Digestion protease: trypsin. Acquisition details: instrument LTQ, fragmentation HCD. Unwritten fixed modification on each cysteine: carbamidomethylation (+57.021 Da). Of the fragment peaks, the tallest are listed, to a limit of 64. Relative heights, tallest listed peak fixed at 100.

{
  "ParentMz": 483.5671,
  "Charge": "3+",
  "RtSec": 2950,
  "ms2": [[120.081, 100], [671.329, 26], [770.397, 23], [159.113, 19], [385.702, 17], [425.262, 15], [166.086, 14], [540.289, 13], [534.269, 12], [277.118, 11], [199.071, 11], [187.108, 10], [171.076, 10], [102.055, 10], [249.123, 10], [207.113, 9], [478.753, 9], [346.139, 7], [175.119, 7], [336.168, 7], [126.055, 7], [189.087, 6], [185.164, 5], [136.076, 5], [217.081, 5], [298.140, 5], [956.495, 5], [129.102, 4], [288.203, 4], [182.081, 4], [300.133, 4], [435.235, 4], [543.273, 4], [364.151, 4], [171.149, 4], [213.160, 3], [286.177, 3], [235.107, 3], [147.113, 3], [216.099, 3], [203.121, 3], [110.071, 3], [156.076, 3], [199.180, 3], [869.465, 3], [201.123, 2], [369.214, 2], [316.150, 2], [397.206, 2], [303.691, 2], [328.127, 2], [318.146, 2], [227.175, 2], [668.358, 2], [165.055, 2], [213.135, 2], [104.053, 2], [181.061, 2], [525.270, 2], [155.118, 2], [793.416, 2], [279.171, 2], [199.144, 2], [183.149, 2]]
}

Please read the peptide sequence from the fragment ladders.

Precursor at m/z 483.5671 and 3+, hence neutral mass 1447.679 Da.

In the y series, reading runs from the C-terminus and begins at water plus a proton (19.018):
y1 175.119: +156.101 = R
y2 288.203: +113.084 = L/I
y3 425.262: +137.059 = H
y4 540.289: +115.027 = D
y5 671.329: +131.040 = M
y6 770.397: +99.068 = V
y7 869.465: +99.068 = V
y8 956.495: +87.030 = S
Spacing between the final y ion and MH+: 492.19 = residues not identified by this step

For the b series, read from the N-terminus and start from a proton (1.007):
b2 217.081: +216.074 = a mass that would fit D + T, or E + S
b3 364.151: +147.070 = F

Between the cleavages of b 364.151 and y 956.495, by the precursor mass: 129.05 = E

The steps fix (216.074 Da)FESVVMDHLR, where a mass stands for residues that they leave open. Each L may be isoleucine.

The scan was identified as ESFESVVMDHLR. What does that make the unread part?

ES weighs 216.075, for the gap of 216.074.
The whole peptide comes to 1447.677 Da, against 1447.679 measured.

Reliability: very high, 99%
Peak annotations: 102.055 = a1+ | 104.053 = Imm-M | 110.071 = Imm-H | 120.081 = Imm-F | 159.113 = int. SV-CO | 171.149 = int. VV-CO | 175.119 = y1+ | 187.108 = int. SV | 189.087 = a2+ | 199.071 = b2-H2O+ | 199.144 = int. VV | 207.113 = int. SF-CO | 213.135 = y3++ | 217.081 = b2+ | 235.107 = int. SF | 249.123 = int. FE-CO | 277.118 = int. FE | 286.177 = int. SVV | 288.203 = y2+ | 298.140 = int. ESV-H2O | 316.150 = int. ESV | 336.168 = y5++ | 346.139 = b3-H2O+ | 364.151 = b3+ | 385.702 = y6++ | 425.262 = y3+ | 435.235 = y7++ | 478.753 = y8++ | 534.269 = y9-H2O++ | 540.289 = y4+ | 543.273 = y9++ | 671.329 = y5+ | 770.397 = y6+ | 869.465 = y7+ | 956.495 = y8+